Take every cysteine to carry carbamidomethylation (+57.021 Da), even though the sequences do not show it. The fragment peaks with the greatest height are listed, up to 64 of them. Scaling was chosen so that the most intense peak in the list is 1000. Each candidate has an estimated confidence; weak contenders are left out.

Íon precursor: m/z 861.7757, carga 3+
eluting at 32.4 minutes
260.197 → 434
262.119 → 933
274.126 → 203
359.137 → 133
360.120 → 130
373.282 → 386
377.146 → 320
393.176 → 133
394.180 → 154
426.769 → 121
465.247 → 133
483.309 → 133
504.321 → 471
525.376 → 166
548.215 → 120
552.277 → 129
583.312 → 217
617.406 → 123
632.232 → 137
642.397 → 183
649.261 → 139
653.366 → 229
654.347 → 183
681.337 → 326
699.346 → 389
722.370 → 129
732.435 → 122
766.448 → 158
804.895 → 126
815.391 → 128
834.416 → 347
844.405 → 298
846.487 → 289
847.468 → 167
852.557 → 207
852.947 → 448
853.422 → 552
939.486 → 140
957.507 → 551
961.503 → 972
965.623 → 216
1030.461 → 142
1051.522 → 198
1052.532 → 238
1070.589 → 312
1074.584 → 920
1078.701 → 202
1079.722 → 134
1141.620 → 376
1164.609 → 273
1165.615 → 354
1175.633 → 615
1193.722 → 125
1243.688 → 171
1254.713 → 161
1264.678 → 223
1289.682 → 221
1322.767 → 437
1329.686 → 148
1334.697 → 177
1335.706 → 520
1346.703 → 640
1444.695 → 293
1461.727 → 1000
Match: KALVIAQQLLDEPASSVADDASEAAA [60%]; something else [40%]
Peaks accounted for:
b8^2: 426.77
b9^2: 483.31
b5: 525.38
b12-NH3^2: 653.37
b9: 965.62
b10: 1078.70
b11: 1193.72
b12: 1322.77

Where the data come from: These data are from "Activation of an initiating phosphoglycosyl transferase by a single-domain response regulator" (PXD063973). The origin of the sample is Myxococcus xanthus DK 1622. Recorded for this sample: strain: DK1622 background; material: cells. The protein sample was treated with trypsin for digestion. Instrument: Orbitrap Exploris 480; fragmentation: HCD.